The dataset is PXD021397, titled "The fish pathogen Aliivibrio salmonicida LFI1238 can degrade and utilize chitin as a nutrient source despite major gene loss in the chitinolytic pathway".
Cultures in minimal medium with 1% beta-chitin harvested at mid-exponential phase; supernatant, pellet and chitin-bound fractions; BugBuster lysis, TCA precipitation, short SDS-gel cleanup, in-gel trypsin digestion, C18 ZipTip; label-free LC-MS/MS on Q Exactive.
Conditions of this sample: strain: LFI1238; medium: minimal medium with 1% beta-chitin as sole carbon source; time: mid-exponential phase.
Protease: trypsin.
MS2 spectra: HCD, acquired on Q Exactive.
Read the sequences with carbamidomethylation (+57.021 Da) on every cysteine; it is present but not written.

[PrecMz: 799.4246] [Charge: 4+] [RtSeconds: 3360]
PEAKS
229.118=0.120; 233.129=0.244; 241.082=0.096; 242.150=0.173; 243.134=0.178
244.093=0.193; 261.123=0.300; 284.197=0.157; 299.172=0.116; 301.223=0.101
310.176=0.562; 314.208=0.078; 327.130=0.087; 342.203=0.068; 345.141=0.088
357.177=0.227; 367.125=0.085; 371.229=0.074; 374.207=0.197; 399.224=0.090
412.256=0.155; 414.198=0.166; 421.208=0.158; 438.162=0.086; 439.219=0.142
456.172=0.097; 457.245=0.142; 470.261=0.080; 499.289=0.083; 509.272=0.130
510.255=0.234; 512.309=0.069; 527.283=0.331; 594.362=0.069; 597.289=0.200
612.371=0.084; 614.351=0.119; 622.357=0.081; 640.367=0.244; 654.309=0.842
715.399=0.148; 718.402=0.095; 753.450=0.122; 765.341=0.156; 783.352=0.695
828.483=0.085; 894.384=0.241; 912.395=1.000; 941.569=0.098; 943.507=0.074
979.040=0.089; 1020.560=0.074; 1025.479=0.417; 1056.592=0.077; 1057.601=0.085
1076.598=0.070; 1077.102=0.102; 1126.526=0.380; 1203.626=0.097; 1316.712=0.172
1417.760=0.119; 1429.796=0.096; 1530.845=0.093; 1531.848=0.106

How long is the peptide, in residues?
The peptide is 28 residues long.

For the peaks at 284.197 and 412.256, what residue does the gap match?
The separation is 128.059, consistent with glutamine (Q) at residue mass 128.059.

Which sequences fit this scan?
1. LGLQDILSDEKIKELPYLTLEEGSAEYK (99%)

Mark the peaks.
229.12 → internal-DI
233.13 → internal-PY-CO
242.15 → internal-LQ
243.13 → internal-EL
244.09 → internal-QD
261.12 → internal-PY
284.20 → b3
299.17 → internal-GLQ
310.18 → y2
314.21 → internal-ILS
342.20 → internal-DIL
345.14 → internal-EGSA
357.18 → internal-LQD
371.23 → internal-EKI
374.21 → internal-LPY
412.26 → b4
414.20 → internal-GLQD
421.21 → y3-H2O
439.22 → y3
470.26 → internal-LQDI
499.29 → a5
509.27 → b5-H2O
510.26 → y4
527.28 → b5
597.29 → y5
612.37 → a6
622.36 → b6-H2O
640.37 → b6
654.31 → y6
753.45 → b7
765.34 → y7-H2O
783.35 → y7
894.38 → y8-H2O
912.40 → y8
1025.48 → y9
1076.60 → b19-H2O^2
1077.10 → b19-H2O^2+i
1126.53 → y10
Likely co-fragmented peptide: SELSNINIIDEQVLITPQELK/3 at m/z 799.44, with y5 614.35, y6 715.40, y7 828.48, y8 941.57